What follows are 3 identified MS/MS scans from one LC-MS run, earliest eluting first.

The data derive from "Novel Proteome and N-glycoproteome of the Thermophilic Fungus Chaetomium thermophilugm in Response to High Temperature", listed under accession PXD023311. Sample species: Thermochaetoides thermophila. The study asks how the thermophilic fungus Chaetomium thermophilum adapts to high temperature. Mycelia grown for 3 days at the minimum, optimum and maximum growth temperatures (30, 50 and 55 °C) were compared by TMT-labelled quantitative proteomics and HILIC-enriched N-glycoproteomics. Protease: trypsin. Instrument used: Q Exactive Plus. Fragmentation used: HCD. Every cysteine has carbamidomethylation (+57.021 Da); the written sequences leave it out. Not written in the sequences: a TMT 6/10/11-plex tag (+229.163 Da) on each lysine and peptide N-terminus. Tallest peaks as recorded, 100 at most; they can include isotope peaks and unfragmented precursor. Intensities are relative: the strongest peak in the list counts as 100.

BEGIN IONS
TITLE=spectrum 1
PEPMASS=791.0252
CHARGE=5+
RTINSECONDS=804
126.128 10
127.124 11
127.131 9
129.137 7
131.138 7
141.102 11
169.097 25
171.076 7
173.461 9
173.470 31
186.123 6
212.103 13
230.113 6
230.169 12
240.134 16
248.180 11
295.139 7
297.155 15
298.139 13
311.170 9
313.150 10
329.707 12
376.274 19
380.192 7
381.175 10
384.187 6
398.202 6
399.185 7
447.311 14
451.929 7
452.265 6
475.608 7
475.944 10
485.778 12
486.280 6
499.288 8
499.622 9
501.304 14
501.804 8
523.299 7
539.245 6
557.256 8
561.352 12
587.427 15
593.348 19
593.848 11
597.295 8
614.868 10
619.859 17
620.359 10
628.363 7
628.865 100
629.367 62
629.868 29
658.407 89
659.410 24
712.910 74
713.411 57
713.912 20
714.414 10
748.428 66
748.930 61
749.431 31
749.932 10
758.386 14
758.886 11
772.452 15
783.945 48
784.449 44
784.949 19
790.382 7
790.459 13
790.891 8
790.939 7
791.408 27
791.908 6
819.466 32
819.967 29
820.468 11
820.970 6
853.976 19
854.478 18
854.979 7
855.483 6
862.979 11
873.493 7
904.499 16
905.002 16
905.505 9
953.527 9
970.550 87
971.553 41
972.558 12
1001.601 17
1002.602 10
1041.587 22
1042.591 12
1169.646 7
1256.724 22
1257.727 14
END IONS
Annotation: 126.128 reporter ion; 127.124 reporter ion; 127.131 reporter ion; 129.137 reporter ion; 131.138 reporter ion; 141.102 int. AP-CO; 169.097 int. AP; 212.103 int. NP; 230.113 int. QT; 230.169 cleaved tag; 240.134 int. APA; 295.139 int. PTN-H2O; 297.155 int. PAQ; 298.139 int. PAE; 311.170 int. APAA; 313.150 int. PTN; 329.707 y4^2; 376.274 y1; 384.187 int. SPAQ; 398.202 int. PAQT; 399.185 int. TPAE; 447.311 y2; 485.778 y7^2; 486.280 y7^2+i; 501.304 b5^2; 501.804 b5^2+i; 557.256 int. PAETAS; 561.352 y3; 587.427 b1; 593.348 b7^2; 593.848 b7^2+i; 597.295 int. PAQTQA; 619.859 b8-H2O^2; 620.359 b8-H2O^2+i; 628.865 b8^2; 629.367 b8^2+i; 629.868 b8^2+2i; 658.407 y4; 659.410 y4+i; 712.910 b10^2; 713.411 b10^2+i; 713.912 b10^2+2i; 714.414 b10^2+3i; 748.428 b11^2; 748.930 b11^2+i; 749.431 b11^2+2i; 749.932 b11^2+3i; 772.452 y5; 783.945 b12^2; 784.449 b12^2+i; 784.949 b12^2+2i; 819.466 b13^2; 819.967 b13^2+i; 820.468 b13^2+2i; 820.970 b13^2+3i; 853.976 b14-H2O^2; 854.478 b14-H2O^2+i; 854.979 b14-H2O^2+2i; 855.483 b14-H2O^2+3i; 862.979 b14^2; 873.493 y6; 904.499 b15-H2O^2; 905.002 b15-H2O^2+i; 905.505 b15-H2O^2+2i; 953.527 y7-NH3; 970.550 y7; 971.553 y7+i; 972.558 y7+2i; 1001.601 b5; 1002.602 b5+i; 1041.587 y8; 1042.591 y8+i; 1169.646 y9; 1256.724 b8; 1257.727 b8+i
Assignment: KPSTEPSAPAAAASTPAETASPAQTQAPTNPNAK at M+3 - very high
Bonds covered: 18 of 33

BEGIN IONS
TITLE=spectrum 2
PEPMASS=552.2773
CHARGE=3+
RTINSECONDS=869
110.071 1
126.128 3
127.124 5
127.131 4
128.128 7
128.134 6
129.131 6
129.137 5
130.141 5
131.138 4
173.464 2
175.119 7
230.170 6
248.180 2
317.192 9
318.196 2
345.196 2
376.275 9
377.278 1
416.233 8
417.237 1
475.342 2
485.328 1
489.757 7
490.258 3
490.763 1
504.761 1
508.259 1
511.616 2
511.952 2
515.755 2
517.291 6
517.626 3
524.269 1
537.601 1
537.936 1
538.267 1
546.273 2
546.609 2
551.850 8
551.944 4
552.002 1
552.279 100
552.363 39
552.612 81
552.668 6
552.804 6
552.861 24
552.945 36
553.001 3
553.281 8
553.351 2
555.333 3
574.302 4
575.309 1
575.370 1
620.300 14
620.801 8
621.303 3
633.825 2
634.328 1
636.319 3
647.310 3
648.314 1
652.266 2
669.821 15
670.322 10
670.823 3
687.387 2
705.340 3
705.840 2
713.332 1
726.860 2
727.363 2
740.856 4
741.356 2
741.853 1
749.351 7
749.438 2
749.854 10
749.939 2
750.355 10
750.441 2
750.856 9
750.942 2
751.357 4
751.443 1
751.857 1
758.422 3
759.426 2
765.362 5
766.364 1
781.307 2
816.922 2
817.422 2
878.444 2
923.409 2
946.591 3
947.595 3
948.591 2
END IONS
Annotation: 126.128 reporter ion; 127.124 reporter ion; 127.131 reporter ion; 128.128 reporter ion; 128.134 reporter ion; 129.131 reporter ion; 129.137 reporter ion; 130.141 reporter ion; 131.138 reporter ion; 175.119 y1; 230.170 cleaved tag; 317.192 y3; 318.196 y3+i; 416.233 b2; 417.237 b2+i; 546.273 p-H2O^3; 546.609 p-H2O^3+i; 552.279 p^3; 552.612 p^3+i; 574.302 b4; 575.309 b4+i; 620.300 y13^2; 620.801 y13^2+i; 621.303 y13^2+2i; 647.310 y7; 648.314 y7+i; 687.387 b5; 758.422 b6; 759.426 b6+i; 781.307 y8-NH3
Assignment: ADTGIAVEGASDAAR + a sodium ion in place of a proton (+21.982 Da) (site open) - high

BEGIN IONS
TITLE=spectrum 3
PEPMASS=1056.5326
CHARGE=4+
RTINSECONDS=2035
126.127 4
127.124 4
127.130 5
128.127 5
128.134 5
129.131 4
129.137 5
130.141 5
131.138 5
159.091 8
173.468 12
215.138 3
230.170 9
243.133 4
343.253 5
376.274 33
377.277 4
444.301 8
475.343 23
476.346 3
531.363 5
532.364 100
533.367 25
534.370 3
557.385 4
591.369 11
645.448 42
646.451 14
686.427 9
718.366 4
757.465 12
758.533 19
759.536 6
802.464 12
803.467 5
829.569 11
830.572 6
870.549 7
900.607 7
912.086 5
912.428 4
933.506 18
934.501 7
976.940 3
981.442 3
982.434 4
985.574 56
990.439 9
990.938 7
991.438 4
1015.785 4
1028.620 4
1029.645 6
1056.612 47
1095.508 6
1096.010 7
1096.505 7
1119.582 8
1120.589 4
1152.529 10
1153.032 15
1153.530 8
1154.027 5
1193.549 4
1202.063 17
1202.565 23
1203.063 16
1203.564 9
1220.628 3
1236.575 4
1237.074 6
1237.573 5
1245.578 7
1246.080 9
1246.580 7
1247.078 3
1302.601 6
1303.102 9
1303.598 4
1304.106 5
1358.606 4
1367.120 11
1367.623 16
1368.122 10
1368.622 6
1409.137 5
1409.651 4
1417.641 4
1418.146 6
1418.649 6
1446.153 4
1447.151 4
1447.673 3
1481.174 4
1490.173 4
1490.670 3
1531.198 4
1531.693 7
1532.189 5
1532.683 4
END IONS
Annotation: 126.127 reporter ion; 127.124 reporter ion; 127.130 reporter ion; 128.127 reporter ion; 128.134 reporter ion; 129.131 reporter ion; 129.137 reporter ion; 130.141 reporter ion; 131.138 reporter ion; 159.091 immonium W; 215.138 int. TL; 230.170 cleaved tag; 243.133 int. LE; 343.253 b1; 376.274 y1; 377.277 y1+i; 444.301 b2; 475.343 y2; 476.346 y2+i; 532.364 y3; 533.367 y3+i; 534.370 y3+2i; 591.369 b3; 645.448 y4; 646.451 y4+i; 758.533 y5; 759.536 y5+i; 802.464 b5; 803.467 b5+i; 829.569 y6; 830.572 y6+i; 900.607 y7; 933.506 b6; 934.501 b6+i; 981.442 b14-H2O^2; 990.439 b14^2; 990.938 b14^2+i; 991.438 b14^2+2i; 1029.645 y8; 1095.508 b16^2; 1096.010 b16^2+i; 1096.505 b16^2+2i; 1119.582 b7; 1120.589 b7+i; 1152.529 b17^2; 1153.032 b17^2+i; 1153.530 b17^2+2i; 1154.027 b17^2+3i; 1193.549 b18-NH3^2; 1202.063 b18^2; 1202.565 b18^2+i; 1203.063 b18^2+2i; 1203.564 b18^2+3i; 1220.628 b8; 1236.575 b19-H2O^2; 1237.074 b19-H2O^2+i; 1237.573 b19-H2O^2+2i; 1245.578 b19^2; 1246.080 b19^2+i; 1246.580 b19^2+2i; 1247.078 b19^2+3i; 1302.601 b20^2; 1303.102 b20^2+i; 1303.598 b20^2+2i; 1304.106 b20^2+3i; 1358.606 b21-NH3^2; 1367.120 b21^2; 1367.623 b21^2+i; 1368.122 b21^2+2i; 1368.622 b21^2+3i; 1409.137 b22-NH3^2; 1417.641 b22^2; 1418.146 b22^2+i; 1418.649 b22^2+2i; 1446.153 b23^2; 1531.198 b25-H2O^2; 1531.693 b25-H2O^2+i; 1532.189 b25-H2O^2+2i; 1532.683 b25-H2O^2+3i
Assignment: ITFPNMWTNTCCSHPLNVSNETGSTLEAAILGVK at M+2 - very high
Bonds covered: 24 of 33